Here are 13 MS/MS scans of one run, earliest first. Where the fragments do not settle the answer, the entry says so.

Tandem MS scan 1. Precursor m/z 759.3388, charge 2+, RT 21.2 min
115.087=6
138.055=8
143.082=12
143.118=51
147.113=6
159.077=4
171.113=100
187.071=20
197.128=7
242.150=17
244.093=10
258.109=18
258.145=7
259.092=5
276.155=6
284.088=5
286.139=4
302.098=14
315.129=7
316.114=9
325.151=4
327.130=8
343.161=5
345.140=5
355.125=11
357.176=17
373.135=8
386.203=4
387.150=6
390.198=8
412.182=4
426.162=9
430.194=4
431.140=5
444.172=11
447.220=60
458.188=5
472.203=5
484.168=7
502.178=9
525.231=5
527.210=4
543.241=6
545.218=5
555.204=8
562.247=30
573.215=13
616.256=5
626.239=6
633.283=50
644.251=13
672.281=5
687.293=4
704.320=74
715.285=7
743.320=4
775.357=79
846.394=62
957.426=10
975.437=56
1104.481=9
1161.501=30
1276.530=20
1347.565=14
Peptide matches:
1) VAADGEEAAAADGNEK (99%)
Modified residues: none
Backbone bonds with an ion: 14 of 15
Measured neutral mass: 1516.663 Da
Fragment annotation: internal AA-CO = 115.087 | internal AA = 143.082 | a2 = 143.118 | y1 = 147.113 | internal AD-CO = 159.077 | b2 = 171.113 | internal AD = 187.071 | b3 = 242.150 | internal NE = 244.093 | internal AAD = 258.109 | y2-H2O = 258.145 | internal EE = 259.092 | y2 = 276.155 | internal DGE-H2O = 284.088 | internal DGE = 302.098 | internal AADG = 315.129 | internal GEE = 316.114 | internal EAAA = 343.161 | b4 = 357.176 | internal ADGE = 373.135 | internal GEEA = 387.150 | y3 = 390.198 | y4-NH3 = 430.194 | internal DGEE = 431.140 | y4 = 447.220 | b6-H2O = 525.231 | b6 = 543.241 | y5-NH3 = 545.218 | y5 = 562.247 | y6-NH3 = 616.256 | y6 = 633.283 | b7 = 672.281 | y7-NH3 = 687.293 | y7 = 704.320 | b8 = 743.320 | y8 = 775.357 | y9 = 846.394 | y10-H2O = 957.426 | y10 = 975.437 | y11 = 1104.481 | y12 = 1161.501 | y13 = 1276.530 | y14 = 1347.565

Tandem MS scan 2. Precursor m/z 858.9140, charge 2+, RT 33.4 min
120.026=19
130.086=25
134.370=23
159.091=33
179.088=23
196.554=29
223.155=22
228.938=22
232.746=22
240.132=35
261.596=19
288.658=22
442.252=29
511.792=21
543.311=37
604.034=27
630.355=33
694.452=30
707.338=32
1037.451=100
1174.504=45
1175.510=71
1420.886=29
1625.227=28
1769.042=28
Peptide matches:
1) VTTQLHGSADSASWEK (60%)
Measured neutral mass: 1715.813 Da
Fragment annotation: y1-NH3 = 130.086 | imm. W = 159.091 | b5 = 543.311 | y6 = 707.338 | y10 = 1037.451 | y11 = 1174.504

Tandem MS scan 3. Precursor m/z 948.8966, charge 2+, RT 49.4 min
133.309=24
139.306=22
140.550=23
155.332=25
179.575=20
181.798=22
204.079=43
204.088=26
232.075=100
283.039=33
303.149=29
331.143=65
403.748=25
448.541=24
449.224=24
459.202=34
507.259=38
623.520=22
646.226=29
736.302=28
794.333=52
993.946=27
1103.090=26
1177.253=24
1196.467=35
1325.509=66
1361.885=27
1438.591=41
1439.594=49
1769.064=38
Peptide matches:
1) C[Carbamidomethyl]AVQLEC[Carbamidomethyl]NQGDDSC[Carbamidomethyl]LK (90%)
Modified residues: carbamidomethylation on C1, carbamidomethylation on C7 and carbamidomethylation on C14
Backbone bonds with an ion: 7 of 15
Measured neutral mass: 1895.779 Da
Fragment annotation: a2 = 204.079 | b2 = 232.075 | a3 = 303.149 | b3 = 331.143 | b4 = 459.202 | y4 = 507.259 | y7 = 794.333 | y10 = 1196.467 | y11 = 1325.509 | y12 = 1438.591 | y12 iso1 = 1439.594

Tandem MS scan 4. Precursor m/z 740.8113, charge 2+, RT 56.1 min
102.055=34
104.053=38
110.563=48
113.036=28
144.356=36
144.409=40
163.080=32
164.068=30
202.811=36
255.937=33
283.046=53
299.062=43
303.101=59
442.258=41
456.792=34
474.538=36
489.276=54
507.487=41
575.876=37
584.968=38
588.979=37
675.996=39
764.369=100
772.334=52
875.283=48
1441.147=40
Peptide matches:
1) [Acetyl]-MEANNDGSMSQVR (90%)
Modified residues: acetylation on the N-terminus
Backbone bonds with an ion: 3 of 12
Measured neutral mass: 1479.608 Da
Fragment annotation: imm. E = 102.055 | imm. M = 104.053 | b2 = 303.101 | y4 = 489.276 | y7 = 764.369

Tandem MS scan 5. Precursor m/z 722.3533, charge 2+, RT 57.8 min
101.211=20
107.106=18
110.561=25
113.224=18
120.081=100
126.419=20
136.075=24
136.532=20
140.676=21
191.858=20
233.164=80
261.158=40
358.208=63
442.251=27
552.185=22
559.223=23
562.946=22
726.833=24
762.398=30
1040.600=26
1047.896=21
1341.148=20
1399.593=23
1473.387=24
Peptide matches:
1) FLEEYTTTTPNK (90%)
Modified residues: none
Backbone bonds with an ion: 3 of 11
Measured neutral mass: 1442.692 Da
Fragment annotation: imm. F = 120.081 | imm. Y = 136.075 | a2 = 233.164 | b2 = 261.158 | y3 = 358.208 | y7 = 762.398

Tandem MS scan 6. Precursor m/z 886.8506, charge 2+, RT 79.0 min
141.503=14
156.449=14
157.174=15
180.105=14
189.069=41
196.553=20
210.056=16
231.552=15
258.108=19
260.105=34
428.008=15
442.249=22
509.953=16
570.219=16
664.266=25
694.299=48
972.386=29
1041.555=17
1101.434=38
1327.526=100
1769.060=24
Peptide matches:
1) GMAADPEEYDMGEMAR (90%)
Modified residues: none
Backbone bonds with an ion: 6 of 15
Measured neutral mass: 1771.687 Da
Fragment annotation: b2 = 189.069 | internal AAD = 258.108 | b3 = 260.105 | y11²⁺ = 664.266 | y6 = 694.299 | y8 = 972.386 | y9 = 1101.434 | y11 = 1327.526

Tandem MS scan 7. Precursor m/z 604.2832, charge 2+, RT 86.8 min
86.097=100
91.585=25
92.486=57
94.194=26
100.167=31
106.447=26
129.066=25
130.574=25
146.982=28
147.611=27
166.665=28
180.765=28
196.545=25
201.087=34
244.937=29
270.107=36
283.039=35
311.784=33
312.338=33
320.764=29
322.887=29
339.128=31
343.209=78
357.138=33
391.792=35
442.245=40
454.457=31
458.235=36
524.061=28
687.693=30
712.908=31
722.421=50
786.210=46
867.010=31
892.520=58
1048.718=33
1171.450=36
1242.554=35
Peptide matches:
1) [Acetyl]-ASSSFDIDAPR (90%)
Modified residues: acetylation on the N-terminus
Backbone bonds with an ion: 3 of 10
Measured neutral mass: 1206.552 Da
Fragment annotation: imm. L/I = 86.097 | b2 = 201.087 | b3-H2O = 270.107 | y3 = 343.209 | b4-H2O = 357.138 | y4 = 458.235

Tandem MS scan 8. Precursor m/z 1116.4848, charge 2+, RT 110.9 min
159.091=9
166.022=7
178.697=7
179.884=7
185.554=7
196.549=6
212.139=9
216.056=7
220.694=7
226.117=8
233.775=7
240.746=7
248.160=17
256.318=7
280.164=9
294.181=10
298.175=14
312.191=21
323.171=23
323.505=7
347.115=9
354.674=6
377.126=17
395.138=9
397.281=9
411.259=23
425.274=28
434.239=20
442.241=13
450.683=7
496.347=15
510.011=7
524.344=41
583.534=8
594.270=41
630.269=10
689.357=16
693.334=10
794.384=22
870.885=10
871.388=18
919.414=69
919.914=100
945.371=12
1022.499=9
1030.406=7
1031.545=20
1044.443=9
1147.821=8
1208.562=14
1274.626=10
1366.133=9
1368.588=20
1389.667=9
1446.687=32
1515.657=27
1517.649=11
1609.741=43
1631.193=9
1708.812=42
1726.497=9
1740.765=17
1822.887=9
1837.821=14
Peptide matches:
1) FSC[Carbamidomethyl]PPQFC[Carbamidomethyl]GEEVTVC[Carbamidomethyl]WTK (99%)
Modified residues: carbamidomethylation on C3, carbamidomethylation on C8 and carbamidomethylation on C15
Backbone bonds with an ion: 11 of 17
Measured neutral mass: 2230.955 Da
Fragment annotation: imm. W = 159.091 | y2 = 248.160 | internal PPQ = 323.171 | b3-H2O = 377.126 | b3 = 395.138 | y3 = 434.239 | y4 = 594.270 | internal PPQFC[Carbamidomethyl] = 630.269 | y5 = 693.334 | y6 = 794.384 | y14²⁺ = 870.885 | y14²⁺ iso1 = 871.388 | y15²⁺ = 919.414 | y15²⁺ iso1 = 919.914 | y8 = 1022.499 | y10 = 1208.562 | y11 = 1368.588 | y12 = 1515.657 | y14 = 1740.765 | y15 = 1837.821
Further peaks fit a co-eluting peptide: VPTLIVYGDQDTQLGEQSLR/2 at m/z 1116.58, with b3 = 298.175 | b4 = 411.259 | b5 = 524.344 | y6 = 689.357 | y9 = 1031.545 | y11 = 1274.626 | y13 = 1446.687 | y14 = 1609.741 | y15 = 1708.812

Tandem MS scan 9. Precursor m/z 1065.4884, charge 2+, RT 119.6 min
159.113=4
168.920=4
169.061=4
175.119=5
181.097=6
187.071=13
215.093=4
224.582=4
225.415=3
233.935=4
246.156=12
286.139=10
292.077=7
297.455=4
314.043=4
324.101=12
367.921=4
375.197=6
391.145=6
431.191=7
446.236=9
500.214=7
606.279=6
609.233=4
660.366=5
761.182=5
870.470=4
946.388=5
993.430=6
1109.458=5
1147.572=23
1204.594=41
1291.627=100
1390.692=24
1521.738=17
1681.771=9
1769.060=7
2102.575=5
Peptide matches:
1) EGVYC[Carbamidomethyl]MVSGPNFETIAEAR (99%)
Modified residues: carbamidomethylation on C5
Backbone bonds with an ion: 13 of 18
Measured neutral mass: 2128.962 Da
Fragment annotation: b2-H2O = 169.061 | y1 = 175.119 | b2 = 187.071 | y2 = 246.156 | b3 = 286.139 | internal C[Carbamidomethyl]M = 292.077 | internal YC[Carbamidomethyl] = 324.101 | y3 = 375.197 | internal C[Carbamidomethyl]MV = 391.145 | b4-H2O = 431.191 | y4 = 446.236 | b5 = 609.233 | y6 = 660.366 | y10 = 1147.572 | y11 = 1204.594 | y12 = 1291.627 | y13 = 1390.692 | y14 = 1521.738 | y15 = 1681.771

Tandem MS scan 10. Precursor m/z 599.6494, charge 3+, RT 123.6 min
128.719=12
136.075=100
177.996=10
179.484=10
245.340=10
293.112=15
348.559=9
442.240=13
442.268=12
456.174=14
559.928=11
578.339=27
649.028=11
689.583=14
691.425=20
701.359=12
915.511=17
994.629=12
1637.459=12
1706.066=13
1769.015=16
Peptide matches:
1) EAYYELISHIFAGRK (60%)
Measured neutral mass: 1795.926 Da
Fragment annotation: imm. Y = 136.075 | internal YE = 293.112 | internal YYE = 456.174 | y5 = 578.339 | y6 = 691.425 | y8 = 915.511

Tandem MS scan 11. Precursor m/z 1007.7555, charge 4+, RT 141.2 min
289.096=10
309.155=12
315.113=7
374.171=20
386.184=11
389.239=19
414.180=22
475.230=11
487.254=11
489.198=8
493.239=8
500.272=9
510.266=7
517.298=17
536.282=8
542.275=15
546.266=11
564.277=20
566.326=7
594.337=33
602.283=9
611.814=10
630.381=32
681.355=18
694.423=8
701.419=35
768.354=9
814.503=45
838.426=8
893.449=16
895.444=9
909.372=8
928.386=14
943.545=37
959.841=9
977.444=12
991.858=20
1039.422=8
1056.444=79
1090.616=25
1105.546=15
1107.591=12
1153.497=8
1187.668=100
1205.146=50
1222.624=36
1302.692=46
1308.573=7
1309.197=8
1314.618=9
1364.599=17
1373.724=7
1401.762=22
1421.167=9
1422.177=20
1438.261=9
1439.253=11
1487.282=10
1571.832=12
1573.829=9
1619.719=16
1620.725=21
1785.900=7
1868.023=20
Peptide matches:
1) FKEDFTC[Carbamidomethyl]QPPGGPSAPC[Carbamidomethyl]GVKPQAGIVDPFELALQLEK (90%)
Modified residues: carbamidomethylation on C7 and carbamidomethylation on C17
Backbone bonds with an ion: 17 of 36
Measured neutral mass: 4026.993 Da
Fragment annotation: internal C[Carbamidomethyl]Q = 289.096 | internal PPGG = 309.155 | internal PC[Carbamidomethyl]G = 315.113 | internal PFE = 374.171 | y3 = 389.239 | internal PC[Carbamidomethyl]GV = 414.180 | internal PFEL = 487.254 | internal DPFE = 489.198 | internal PPGGPS = 493.239 | y4-NH3 = 500.272 | y4 = 517.298 | internal PC[Carbamidomethyl]GVK = 542.275 | internal PQAGIV = 566.326 | y10²⁺ = 594.337 | y5 = 630.381 | y6 = 701.419 | b6 = 768.354 | y7 = 814.503 | b7 = 928.386 | y8 = 943.545 | b8-NH3 = 1039.422 | b8 = 1056.444 | y9 = 1090.616 | b9 = 1153.497 | y10 = 1187.668 | y22²⁺ = 1205.146 | y11 = 1302.692 | b12 = 1364.599 | y12 = 1401.762 | b27²⁺ = 1421.167 | y28²⁺ = 1438.261 | b15 = 1619.719 | b15 iso1 = 1620.725 | y17 = 1868.023

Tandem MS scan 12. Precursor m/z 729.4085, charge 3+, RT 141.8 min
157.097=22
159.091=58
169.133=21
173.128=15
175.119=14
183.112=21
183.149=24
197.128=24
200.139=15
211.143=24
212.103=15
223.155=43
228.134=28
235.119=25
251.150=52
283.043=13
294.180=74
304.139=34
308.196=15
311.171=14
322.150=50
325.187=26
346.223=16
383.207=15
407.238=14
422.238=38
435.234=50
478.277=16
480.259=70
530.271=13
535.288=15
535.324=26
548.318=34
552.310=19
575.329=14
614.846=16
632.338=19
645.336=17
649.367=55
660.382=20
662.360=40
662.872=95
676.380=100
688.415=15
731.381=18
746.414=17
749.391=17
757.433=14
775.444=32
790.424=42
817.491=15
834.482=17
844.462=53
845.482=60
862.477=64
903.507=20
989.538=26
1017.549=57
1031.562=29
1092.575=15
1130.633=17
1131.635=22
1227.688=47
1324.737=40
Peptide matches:
1) SPHILNLSPPLNLNPVWFK (99%)
Modified residues: none
Backbone bonds with an ion: 14 of 18
Measured neutral mass: 2185.204 Da
Fragment annotation: a2 = 157.097 | imm. W = 159.091 | internal PV-CO = 169.133 | internal PL-CO = 183.149 | internal PV = 197.128 | internal LN-CO = 200.139 | internal PL = 211.143 | internal NP = 212.103 | internal HI-CO = 223.155 | internal LN = 228.134 | internal PH = 235.119 | internal HI = 251.150 | y2 = 294.180 | b3-H2O = 304.139 | internal PPL = 308.196 | internal NPV = 311.171 | b3 = 322.150 | internal PLN = 325.187 | internal PVW = 383.207 | a4 = 407.238 | internal PPLN = 422.238 | b4 = 435.234 | internal HILN = 478.277 | y3 = 480.259 | internal PVWF = 530.271 | internal PPLNL = 535.324 | b5 = 548.318 | internal PLNLN = 552.310 | internal PHILN = 575.329 | b6-NH3 = 645.336 | internal PPLNLN = 649.367 | b6 = 662.360 | y11²⁺ = 662.872 | y5 = 676.380 | internal PHILNL = 688.415 | b7-H2O = 757.433 | b7 = 775.444 | y6 = 790.424 | a8 = 834.482 | b8-H2O = 844.462 | b8 = 862.477 | y7 = 903.507 | y8 = 1017.549 | y9 = 1130.633 | y9 iso1 = 1131.635 | y10 = 1227.688 | y11 = 1324.737

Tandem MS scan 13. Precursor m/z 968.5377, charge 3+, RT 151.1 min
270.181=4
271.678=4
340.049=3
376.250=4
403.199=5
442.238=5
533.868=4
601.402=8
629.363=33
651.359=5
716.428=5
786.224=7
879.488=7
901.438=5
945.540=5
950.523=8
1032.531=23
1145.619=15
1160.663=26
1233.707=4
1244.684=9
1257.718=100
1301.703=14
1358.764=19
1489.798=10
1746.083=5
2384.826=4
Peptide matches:
1) GELGGKFETLIVGLMTPPLAYDVTLLR (90%)
Modified residues: none
Backbone bonds with an ion: 12 of 26
Measured neutral mass: 2902.591 Da
Fragment annotation: internal IVG = 270.181 | internal GLMT = 403.199 | y5 = 601.402 | y11²⁺ = 629.363 | b13²⁺ = 651.359 | y6 = 716.428 | y7 = 879.488 | b9-H2O = 901.438 | y8 = 950.523 | b10 = 1032.531 | b11 = 1145.619 | y10 = 1160.663 | b12 = 1244.684 | y11 = 1257.718 | b13 = 1301.703 | y12 = 1358.764 | y13 = 1489.798

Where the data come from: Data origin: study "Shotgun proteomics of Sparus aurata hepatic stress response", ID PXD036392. The specimen is from Sparus aurata. Sample details: material: liver; trial: net handling; time: 45 days. The digesting enzyme was trypsin. What were the spectra measured on? Q Exactive.